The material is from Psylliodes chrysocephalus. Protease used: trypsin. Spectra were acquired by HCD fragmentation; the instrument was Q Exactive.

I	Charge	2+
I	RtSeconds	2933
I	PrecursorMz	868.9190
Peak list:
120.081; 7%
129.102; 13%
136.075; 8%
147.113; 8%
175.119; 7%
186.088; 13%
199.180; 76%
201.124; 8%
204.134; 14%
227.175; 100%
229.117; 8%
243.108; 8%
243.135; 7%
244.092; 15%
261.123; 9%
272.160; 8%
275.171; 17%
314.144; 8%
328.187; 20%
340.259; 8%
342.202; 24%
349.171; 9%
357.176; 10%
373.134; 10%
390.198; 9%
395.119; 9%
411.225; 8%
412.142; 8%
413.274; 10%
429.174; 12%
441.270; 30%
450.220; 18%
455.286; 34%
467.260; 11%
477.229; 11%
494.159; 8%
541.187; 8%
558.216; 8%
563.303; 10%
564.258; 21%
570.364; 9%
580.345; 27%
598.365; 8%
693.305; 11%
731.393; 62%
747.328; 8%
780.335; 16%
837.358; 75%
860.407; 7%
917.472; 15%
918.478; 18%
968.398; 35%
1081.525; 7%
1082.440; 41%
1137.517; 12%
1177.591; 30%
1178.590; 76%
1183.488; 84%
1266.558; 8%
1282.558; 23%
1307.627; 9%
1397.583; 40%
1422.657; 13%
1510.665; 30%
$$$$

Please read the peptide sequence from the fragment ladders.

The precursor sits at m/z 868.9190 with charge 2+, so the neutral mass is 1735.823 Da.

The y-ion series, read from the C-terminus, with a start of 19.018 (water plus a proton):
y1 147.113: +128.095 = K
y2 204.134: +57.021 = G
y3 275.171: +71.037 = A
y4 390.198: +115.027 = D
y5 477.229: +87.031 = S
y6 564.258: +87.029 = S
y7 693.305: +129.047 = E
y8 780.335: +87.030 = S
y9 837.358: +57.023 = G
y10 968.398: +131.040 = M
y11 1082.440: +114.042 = N
y12 1183.488: +101.048 = T
y13 1282.558: +99.070 = V
y14 1397.583: +115.025 = D
y15 1510.665: +113.082 = L/I
What is left from the last y ion to MH+: 226.17 = maybe L/I + L/I

b-ion series, N-terminus onward, starting at 1.007 (a proton):
b2 227.175: +226.168 = maybe L/I + L/I
b3 340.259: +113.084 = L/I
b4 455.286: +115.027 = D

Together the steps give [gap 226.168]LDVTNMGSESSDAGK, with each open stretch written as its mass. Read L as L or I.

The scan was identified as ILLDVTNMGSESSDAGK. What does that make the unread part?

Gap 226.168 -> IL (226.168)
Calculated mass 1735.830 Da; observed 1735.823 Da.

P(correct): 0.99
Fragment matches: 129.102 -> y(1)-H2O+, 147.113 -> y(1)+, 199.180 -> a(2)+, 201.124 -> internal VT, 204.134 -> y(2)+, 227.175 -> b(2)+, 229.117 -> internal LD, 244.092 -> internal DAG, 275.171 -> y(3)+, 328.187 -> internal LDV, 340.259 -> b(3)+, 342.202 -> internal LLD, 390.198 -> y(4)+, 441.270 -> internal LLDV, 455.286 -> b(4)+, 477.229 -> y(5)+, 564.258 -> y(6)+, 693.305 -> y(7)+, 747.328 -> y(15)-NH3++, 780.335 -> y(8)+, 837.358 -> y(9)+, 860.407 -> precursor-NH3++, 968.398 -> y(10)+, 1082.440 -> y(11)+, 1183.488 -> y(12)+, 1282.558 -> y(13)+, 1397.583 -> y(14)+, 1510.665 -> y(15)+
Probably co-isolated: ANQDEPYWPALTSDK (2+), giving 186.088 -> b(2)+, 314.144 -> b(3)+, 349.171 -> y(3)+, 429.174 -> b(4)+, 450.220 -> y(4)+, 558.216 -> b(5)+, 563.303 -> y(5)+, 731.393 -> y(7)+, 917.472 -> y(8)+, 1177.591 -> y(10)+